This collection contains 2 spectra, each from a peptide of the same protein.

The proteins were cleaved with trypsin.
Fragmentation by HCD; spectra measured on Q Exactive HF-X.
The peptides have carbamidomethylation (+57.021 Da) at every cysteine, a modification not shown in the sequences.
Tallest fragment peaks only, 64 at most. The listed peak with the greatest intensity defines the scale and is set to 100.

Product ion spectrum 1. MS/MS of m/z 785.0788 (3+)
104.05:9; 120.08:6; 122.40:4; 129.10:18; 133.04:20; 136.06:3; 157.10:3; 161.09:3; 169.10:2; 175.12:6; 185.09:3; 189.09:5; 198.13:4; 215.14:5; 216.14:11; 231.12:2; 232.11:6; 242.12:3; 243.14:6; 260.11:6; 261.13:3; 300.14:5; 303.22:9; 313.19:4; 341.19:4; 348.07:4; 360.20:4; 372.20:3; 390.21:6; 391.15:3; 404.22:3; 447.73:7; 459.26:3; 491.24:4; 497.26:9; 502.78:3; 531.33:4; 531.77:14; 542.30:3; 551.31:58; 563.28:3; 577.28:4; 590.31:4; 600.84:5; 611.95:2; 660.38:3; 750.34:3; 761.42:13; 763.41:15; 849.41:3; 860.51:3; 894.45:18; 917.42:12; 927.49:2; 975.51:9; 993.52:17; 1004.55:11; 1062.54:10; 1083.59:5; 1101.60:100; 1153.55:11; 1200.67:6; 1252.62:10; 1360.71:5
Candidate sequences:
1) TSSKPYVMVCVPSGVTEVEKR | very strong, 99%
Fragment annotation: immonium M = 104.05 | int. GV-CO = 129.10 | immonium C(cam) = 133.04 | int. GV = 157.10 | a2 = 161.09 | y1 = 175.12 | int. PS = 185.09 | b2 = 189.09 | int. SK-H2O = 198.13 | int. SK = 216.14 | int. VM = 231.12 | int. VC-CO = 232.11 | int. PSG = 242.12 | int. VC = 260.11 | int. PY = 261.13 | y2 = 303.22 | int. SKP = 313.19 | int. VPSG = 341.19 | int. PYV = 360.20 | int. MVC = 391.15 | b4 = 404.22 | b8++ = 447.73 | y8++ = 459.26 | int. PYVM = 491.24 | b9++ = 497.26 | y9++ = 502.78 | y4 = 531.33 | y10-H2O++ = 542.30 | y10++ = 551.31 | b10++ = 577.28 | int. PYVMV = 590.31 | y11++ = 600.84 | y5 = 660.38 | int. PYVMVC = 750.34 | y6 = 761.42 | b7 = 763.41 | b8 = 894.45 | y17++ = 975.51 | b9 = 993.52 | y9 = 1004.55 | y10-H2O = 1083.59 | y10 = 1101.60 | b10 = 1153.55 | y11 = 1200.67 | b11 = 1252.62 | y12 = 1360.71

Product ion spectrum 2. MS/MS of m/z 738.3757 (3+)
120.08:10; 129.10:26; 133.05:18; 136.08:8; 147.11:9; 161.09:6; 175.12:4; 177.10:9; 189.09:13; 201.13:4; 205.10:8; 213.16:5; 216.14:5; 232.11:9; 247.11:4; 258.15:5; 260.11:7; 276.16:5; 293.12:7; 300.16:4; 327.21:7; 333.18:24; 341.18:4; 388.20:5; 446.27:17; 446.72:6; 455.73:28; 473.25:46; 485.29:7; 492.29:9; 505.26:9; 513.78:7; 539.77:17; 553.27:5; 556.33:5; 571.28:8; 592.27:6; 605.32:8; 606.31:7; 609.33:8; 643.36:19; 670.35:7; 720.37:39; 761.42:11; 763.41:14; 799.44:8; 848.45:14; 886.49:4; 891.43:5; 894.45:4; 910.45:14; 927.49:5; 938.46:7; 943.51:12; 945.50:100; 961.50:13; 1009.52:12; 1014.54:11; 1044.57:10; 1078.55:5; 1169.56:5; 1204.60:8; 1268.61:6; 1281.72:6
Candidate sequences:
1) TSSKPYVM[Oxidation]VCVPSGVTEVEK | very strong, 99%
Fragment annotation: y1-H2O = 129.10 | immonium C(cam) = 133.05 | immonium Y = 136.08 | y1 = 147.11 | a2 = 161.09 | b2 = 189.09 | int. VT = 201.13 | int. SK = 216.14 | int. VC-CO = 232.11 | int. VM[Oxidation] = 247.11 | y2-H2O = 258.15 | int. VC = 260.11 | int. VPSG = 341.18 | b8-H2O++ = 446.72 | b8++ = 455.73 | y9++ = 473.25 | b9++ = 505.26 | int. PSGVTE = 571.28 | y5 = 605.32 | y7 = 761.42 | b7 = 763.41 | y8 = 848.45 | b8 = 910.45 | y9-H2O = 927.49 | y9 = 945.50 | b9 = 1009.52 | y10 = 1044.57 | b10 = 1169.56 | y11 = 1204.60 | b11 = 1268.61
Apparently also in the isolation window: FGGGNILM[Oxidation]KPAVAGSGVSAGGPVR (3+), giving y1 = 175.12 | b2 = 205.10 | y5 = 485.29 | y6 = 556.33 | y7 = 643.36 | y10 = 886.49 | y11 = 943.51 | y12 = 1014.54

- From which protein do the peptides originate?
  Cell shape-determining protein MreB (mreB, A0A2R8A132, Carnobacterium divergens).

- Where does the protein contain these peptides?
  TSSKPYVMVCVPSGVTEVEK (94-113), TSSKPYVMVCVPSGVTEVEKR (94-114).

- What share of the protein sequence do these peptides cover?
  21 of 337 residues, which is 6%.